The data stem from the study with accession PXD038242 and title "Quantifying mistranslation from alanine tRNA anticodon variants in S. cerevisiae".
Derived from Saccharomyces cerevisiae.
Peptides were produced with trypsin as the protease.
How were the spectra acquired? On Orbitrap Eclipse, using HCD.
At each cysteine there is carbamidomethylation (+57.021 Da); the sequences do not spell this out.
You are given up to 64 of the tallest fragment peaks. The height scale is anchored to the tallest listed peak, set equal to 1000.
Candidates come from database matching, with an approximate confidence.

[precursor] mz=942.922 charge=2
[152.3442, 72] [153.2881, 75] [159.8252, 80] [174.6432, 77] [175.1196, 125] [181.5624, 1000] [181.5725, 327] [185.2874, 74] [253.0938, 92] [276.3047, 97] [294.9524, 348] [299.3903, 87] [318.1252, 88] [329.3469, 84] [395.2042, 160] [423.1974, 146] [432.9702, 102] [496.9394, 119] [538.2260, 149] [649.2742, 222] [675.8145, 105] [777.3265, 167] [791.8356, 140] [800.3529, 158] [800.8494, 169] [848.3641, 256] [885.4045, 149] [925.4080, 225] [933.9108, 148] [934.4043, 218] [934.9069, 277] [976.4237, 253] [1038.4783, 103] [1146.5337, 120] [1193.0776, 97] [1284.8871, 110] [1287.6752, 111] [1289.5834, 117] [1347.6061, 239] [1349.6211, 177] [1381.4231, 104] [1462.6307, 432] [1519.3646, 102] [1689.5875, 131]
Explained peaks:
175.12	y1
649.27	y5
777.33	y6
848.36	y7
976.42	y8
1146.53	y9
1347.61	y11
1462.63	y12
800.35	y13++
885.40	y15++
423.20	b4
538.23	b5
318.13	y2-NH3
791.84	y13-NH3++
1289.58	b12-H2O
395.20	a4
933.91	precursor-H2O++
934.40	precursor-NH3++
253.09	int. HD
800.85	y13++ isotope
934.91	precursor-NH3++ isotope
Best match: DGLHDSNK(+42.01)QAQAENCR (prob. 0.99)
Modified residues: acetylation on K8 | Calculated monoisotopic mass: 1883.8180 Da | From protein: Protein SSO2 (SSO2, P39926) | Protein positions: 108-123 | Order taken from the database: G2-L3, S6-N7, A12-C15